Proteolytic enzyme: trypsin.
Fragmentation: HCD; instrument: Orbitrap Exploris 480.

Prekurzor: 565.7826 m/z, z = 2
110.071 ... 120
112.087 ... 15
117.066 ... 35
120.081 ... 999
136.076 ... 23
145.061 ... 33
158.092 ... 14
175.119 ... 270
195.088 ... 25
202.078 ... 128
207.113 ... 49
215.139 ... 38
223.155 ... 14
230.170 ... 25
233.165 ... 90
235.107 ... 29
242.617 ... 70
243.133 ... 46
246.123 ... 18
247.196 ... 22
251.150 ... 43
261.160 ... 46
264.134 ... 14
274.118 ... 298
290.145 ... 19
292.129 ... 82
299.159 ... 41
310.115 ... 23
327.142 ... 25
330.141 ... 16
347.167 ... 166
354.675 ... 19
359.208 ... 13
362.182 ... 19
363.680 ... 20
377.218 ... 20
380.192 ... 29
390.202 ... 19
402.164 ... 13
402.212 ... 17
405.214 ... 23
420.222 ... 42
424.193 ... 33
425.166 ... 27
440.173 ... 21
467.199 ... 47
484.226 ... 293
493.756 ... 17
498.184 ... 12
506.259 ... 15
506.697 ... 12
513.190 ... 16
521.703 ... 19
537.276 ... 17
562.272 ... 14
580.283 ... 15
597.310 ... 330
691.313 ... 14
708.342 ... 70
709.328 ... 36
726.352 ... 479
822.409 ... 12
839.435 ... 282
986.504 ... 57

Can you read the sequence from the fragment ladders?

The precursor appears at m/z 565.7826 with charge 2+; its neutral mass is 1129.551 Da.

The y-ion series, read from the C-terminus, with a start of 19.018 (water plus a proton):
y1 175.119: +156.101 = R
y2 290.145: +115.026 = D
y3 347.167: +57.022 = G
y4 484.226: +137.059 = H
y5 597.310: +113.084 = L/I
y6 726.352: +129.042 = E
y7 839.435: +113.083 = L/I
y8 986.504: +147.069 = F
What is left from the last y ion to MH+: 144.05 = a gap that fits G + S (order open)

The b ladder begins at 1.007 (a proton) and is read from the N-terminus:
b2 145.061: +144.054 = a gap that fits G + S (order open)
b3 292.129: +147.068 = F
b4 405.214: +113.085 = L/I

Partial sequence: (144.054 Da)FLELHGDR. Each L may be isoleucine.

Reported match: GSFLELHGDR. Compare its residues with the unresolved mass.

144.054 Da is GS, whose residues add up to 144.053.
Whole peptide: calculated 1129.552 Da, measured 1129.551.

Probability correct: 99%
Identified fragments:
* 110.071 = immonium H
* 112.087 = immonium R-17
* 117.066 = a2
* 120.081 = immonium F
* 145.061 = b2
* 158.092 = y1-17
* 175.119 = y1
* 195.088 = int(HG)
* 207.113 = int(SF-28)
* 215.139 = int(LE-28)
* 223.155 = int(LH-28)
* 233.165 = int(FL-28)
* 235.107 = int(SF)
* 243.133 = int(LE)
* 251.150 = int(LH)
* 261.160 = int(FL)
* 264.134 = a3
* 274.118 = b3-18
* 290.145 = y2
* 292.129 = b3
* 299.159 = y5^2
* 310.115 = int(HGD)
* 330.141 = y3-17
* 347.167 = y3
* 354.675 = y6-18^2
* 362.182 = int(ELH-18)
* 363.680 = y6^2
* 377.218 = a4
* 380.192 = int(ELH)
* 390.202 = int(FLE)
* 405.214 = b4
* 420.222 = y7^2
* 467.199 = y4-17
* 484.226 = y4
* 493.756 = y8^2
* 537.276 = y9^2
* 580.283 = y5-17
* 597.310 = y5
* 708.342 = y6-18
* 709.328 = y6-17
* 726.352 = y6
* 822.409 = y7-17
* 839.435 = y7
* 986.504 = y8